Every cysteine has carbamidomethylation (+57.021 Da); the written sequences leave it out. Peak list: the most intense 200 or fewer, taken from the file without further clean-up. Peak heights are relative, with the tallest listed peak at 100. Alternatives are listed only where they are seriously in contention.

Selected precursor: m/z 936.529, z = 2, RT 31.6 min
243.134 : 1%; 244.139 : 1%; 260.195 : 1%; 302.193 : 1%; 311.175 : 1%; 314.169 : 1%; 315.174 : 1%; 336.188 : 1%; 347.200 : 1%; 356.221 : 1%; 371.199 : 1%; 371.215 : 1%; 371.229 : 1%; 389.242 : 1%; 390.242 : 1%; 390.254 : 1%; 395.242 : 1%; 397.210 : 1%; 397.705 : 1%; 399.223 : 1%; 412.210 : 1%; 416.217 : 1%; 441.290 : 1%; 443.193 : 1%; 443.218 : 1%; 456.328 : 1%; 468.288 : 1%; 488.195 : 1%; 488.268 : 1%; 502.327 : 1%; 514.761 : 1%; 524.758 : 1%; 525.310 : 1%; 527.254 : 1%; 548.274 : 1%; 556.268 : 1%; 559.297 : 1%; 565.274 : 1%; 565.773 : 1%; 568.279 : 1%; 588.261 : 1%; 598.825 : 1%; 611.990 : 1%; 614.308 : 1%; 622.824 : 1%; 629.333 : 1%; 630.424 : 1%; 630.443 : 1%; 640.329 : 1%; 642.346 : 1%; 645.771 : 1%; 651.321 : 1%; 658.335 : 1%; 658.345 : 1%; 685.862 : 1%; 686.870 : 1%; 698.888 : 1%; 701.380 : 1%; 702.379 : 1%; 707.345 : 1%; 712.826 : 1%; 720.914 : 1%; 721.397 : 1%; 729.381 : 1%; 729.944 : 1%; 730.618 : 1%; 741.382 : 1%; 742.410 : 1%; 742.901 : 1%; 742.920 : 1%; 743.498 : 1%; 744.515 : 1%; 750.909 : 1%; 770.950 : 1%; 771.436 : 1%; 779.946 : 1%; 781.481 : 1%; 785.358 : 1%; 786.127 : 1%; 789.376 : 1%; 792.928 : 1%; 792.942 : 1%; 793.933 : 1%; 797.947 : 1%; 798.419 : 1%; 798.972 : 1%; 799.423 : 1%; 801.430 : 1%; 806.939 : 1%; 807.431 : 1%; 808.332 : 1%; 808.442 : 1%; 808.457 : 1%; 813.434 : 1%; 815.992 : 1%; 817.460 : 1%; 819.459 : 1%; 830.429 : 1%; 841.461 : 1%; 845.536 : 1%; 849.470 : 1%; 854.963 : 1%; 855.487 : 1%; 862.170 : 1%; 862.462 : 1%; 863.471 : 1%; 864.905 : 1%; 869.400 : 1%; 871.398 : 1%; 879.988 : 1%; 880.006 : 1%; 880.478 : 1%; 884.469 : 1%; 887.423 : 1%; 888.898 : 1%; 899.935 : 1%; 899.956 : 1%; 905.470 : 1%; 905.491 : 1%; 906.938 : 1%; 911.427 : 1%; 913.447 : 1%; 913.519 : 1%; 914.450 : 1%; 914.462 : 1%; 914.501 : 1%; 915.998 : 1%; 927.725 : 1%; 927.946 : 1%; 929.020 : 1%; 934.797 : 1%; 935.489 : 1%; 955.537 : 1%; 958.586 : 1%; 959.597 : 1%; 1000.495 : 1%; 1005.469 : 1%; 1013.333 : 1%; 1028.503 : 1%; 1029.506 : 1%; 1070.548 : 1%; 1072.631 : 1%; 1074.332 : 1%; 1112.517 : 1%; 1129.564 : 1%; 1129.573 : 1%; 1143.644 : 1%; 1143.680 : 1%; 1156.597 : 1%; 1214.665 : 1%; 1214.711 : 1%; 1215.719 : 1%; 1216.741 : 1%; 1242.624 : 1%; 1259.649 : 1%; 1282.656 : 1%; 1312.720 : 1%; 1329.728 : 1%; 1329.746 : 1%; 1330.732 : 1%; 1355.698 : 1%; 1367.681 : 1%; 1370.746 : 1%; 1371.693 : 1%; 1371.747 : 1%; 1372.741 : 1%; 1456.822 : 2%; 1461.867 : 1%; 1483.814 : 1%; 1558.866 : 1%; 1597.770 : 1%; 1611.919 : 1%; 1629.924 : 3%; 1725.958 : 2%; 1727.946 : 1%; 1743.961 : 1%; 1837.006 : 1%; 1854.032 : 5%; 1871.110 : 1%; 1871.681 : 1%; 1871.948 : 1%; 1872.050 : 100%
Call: LEATKDAANNTLKIEIK [0.90]
Formula: C81H142N22O28 | Calculated monoisotopic mass: 1871.0364 Da | Cleavages seen: 15 of 16 | Organism: Chryseobacterium nematophagum | Residues whose order the peaks leave open: T4-K5
Peak annotations:
- 260.195: y2
- 389.242: y3
- 502.327: y4
- 630.424: y5
- 743.498: y6
- 958.586: y8
- 1072.631: y9
- 1143.680: y10
- 1214.711: y11
- 1329.746: y12
- 1558.866: y14
- 779.946: y14 2+
- 1629.924: y15
- 879.988: y16 2+
- 243.134: b2
- 314.169: b3
- 658.345: b6
- 729.381: b7
- 914.462: b9
- 1028.503: b10
- 514.761: b10 2+
- 1129.564: b11
- 565.274: b11 2+
- 1242.624: b12
- 1370.746: b13
- 685.862: b13 2+
- 1483.814: b14
- 742.410: b14 2+
- 806.939: b15 2+
- 1725.958: b16
- 863.471: b16 2+
- 371.229: y3-H2O
- 1312.720: y12-NH3
- 720.914: y13-NH3 2+
- 770.950: y14-H2O 2+
- 771.436: y14-NH3 2+
- 1611.919: y15-H2O
- 397.210: b4-H2O
- 525.310: b5-H2O
- 640.329: b6-H2O
- 1112.517: b11-NH3
- 556.268: b11-H2O 2+
- 798.419: b15-NH3 2+
- 854.963: b16-NH3 2+
- 1872.050: prec
- 315.174: b3 isotope
- 390.242: y3 isotope
- 565.773: b11 2+ isotope
- 1029.506: b10 isotope
- 1215.719: y11 isotope
- 1371.747: b13 isotope
- 1372.741: b13 2nd isotope

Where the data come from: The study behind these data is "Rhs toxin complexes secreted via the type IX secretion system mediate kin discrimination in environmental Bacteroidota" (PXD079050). Sample from Chryseobacterium nematophagum. Recorded for this sample: material: culture supernatant (secreted proteins); genotype: wild type; time: overnight culture; extract: TCA precipitation. Proteins were proteolysed with trypsin. The instrument in this experiment was timsTOF HT.